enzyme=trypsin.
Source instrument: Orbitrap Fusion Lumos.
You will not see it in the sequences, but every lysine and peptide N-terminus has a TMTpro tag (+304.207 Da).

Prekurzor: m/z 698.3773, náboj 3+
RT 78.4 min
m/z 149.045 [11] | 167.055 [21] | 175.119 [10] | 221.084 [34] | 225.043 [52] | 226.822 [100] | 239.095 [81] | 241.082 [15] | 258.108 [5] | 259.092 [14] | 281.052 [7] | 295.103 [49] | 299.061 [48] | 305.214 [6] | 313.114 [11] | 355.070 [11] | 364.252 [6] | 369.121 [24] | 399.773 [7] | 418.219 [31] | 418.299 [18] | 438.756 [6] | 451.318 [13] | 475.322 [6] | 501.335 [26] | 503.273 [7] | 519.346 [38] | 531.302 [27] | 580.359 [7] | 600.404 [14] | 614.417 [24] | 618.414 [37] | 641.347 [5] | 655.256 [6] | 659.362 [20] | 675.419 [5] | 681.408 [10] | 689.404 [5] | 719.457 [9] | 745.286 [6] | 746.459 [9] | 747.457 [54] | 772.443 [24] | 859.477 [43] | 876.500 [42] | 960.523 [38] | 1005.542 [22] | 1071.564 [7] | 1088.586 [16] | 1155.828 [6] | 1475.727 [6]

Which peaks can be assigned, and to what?
175.119 = y1; 241.082 = int(EE-H2O); 258.108 = int(EQ); 259.092 = int(EE); 305.214 = tag ion; 418.219 = y3; 418.299 = b1; 501.335 = b2-H2O; 519.346 = b2; 531.302 = y4; 600.404 = b3-H2O; 618.414 = b3; 659.362 = y5; 719.457 = a4; 747.457 = b4; 772.443 = y6; 859.477 = y7; 876.500 = b5; 960.523 = y8; 1005.542 = b6; 1071.564 = y9-NH3; 1088.586 = y9

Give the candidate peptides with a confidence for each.
LTVEEEQTSLQLGWR (confidence 0.99)

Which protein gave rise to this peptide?
Outer membrane protein beta-barrel domain-containing protein (Bd3226, Q6MID6), residues 288 to 302.

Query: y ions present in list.
y1, y3, y4, y5, y6, y7, y8 and y9.

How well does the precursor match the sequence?
The mass error is -1.2 ppm, as the calculated m/z is 698.3781.

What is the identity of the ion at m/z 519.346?
It is b2 at m/z 519.346: the first 2 residues (LT), charge 1+.